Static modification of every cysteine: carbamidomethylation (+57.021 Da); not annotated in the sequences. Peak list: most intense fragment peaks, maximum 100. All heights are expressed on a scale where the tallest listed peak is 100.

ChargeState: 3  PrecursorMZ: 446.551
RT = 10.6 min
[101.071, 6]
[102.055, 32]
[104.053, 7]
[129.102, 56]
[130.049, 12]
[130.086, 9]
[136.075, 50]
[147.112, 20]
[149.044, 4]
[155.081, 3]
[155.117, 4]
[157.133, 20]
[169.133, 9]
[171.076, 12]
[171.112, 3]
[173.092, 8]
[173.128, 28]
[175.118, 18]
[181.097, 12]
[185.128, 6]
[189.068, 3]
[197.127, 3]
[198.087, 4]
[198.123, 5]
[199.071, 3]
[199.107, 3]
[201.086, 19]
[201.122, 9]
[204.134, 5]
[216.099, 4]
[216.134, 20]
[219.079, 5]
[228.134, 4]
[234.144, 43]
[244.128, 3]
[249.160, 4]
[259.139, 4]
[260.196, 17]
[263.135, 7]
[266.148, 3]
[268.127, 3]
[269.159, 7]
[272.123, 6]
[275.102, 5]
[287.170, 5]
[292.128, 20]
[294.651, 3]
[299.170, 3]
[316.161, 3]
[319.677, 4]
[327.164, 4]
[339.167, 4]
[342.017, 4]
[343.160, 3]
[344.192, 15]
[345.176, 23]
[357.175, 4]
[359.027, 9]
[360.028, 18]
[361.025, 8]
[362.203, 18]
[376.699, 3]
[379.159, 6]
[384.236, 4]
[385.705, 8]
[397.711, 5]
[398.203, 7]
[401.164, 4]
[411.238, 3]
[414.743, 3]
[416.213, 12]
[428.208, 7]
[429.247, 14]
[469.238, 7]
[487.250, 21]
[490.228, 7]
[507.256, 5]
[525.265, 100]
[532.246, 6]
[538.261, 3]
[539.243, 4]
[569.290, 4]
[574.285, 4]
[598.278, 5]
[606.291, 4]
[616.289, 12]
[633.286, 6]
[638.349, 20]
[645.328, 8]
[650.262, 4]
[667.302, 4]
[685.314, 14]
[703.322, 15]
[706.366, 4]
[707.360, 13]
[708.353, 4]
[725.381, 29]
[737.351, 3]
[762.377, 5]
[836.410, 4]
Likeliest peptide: YVVLCESPQDK
Confidence: 99%
Modifications: only the fixed ones
Molecular formula: C58H92N14O20S
Monoisotopic mass: 1336.6333 Da
Intensity explained: 27%
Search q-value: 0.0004
Precursor neutral mass: 1336.631 Da
Residues the ladder does not order: Y1-V2, L4-C5, P8-D10
Fragment annotation: 147.112 y1 | 487.250 y4 | 244.128 y4(2+) | 574.285 y5 | 703.322 y6 | 538.261 y9(2+) | 263.135 b2 | 362.203 b3 | 129.102 y1-18 | 130.086 y1-17 | 469.238 y4-18 | 685.314 y6-18 | 343.160 y6-18(2+) | 344.192 b3-18 | 101.071 Q immonium | 102.055 E immonium | 136.075 Y immonium

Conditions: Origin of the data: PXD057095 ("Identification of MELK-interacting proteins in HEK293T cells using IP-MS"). The biological material was derived from Homo sapiens. Experimental condition: strain: HEK293T; material: cell lysate; extract: anti-FLAG immunoprecipitate, 3×FLAG peptide eluate; time: 48 h after transfection. The protease here was trypsin. Acquisition details: instrument Q Exactive HF, fragmentation HCD.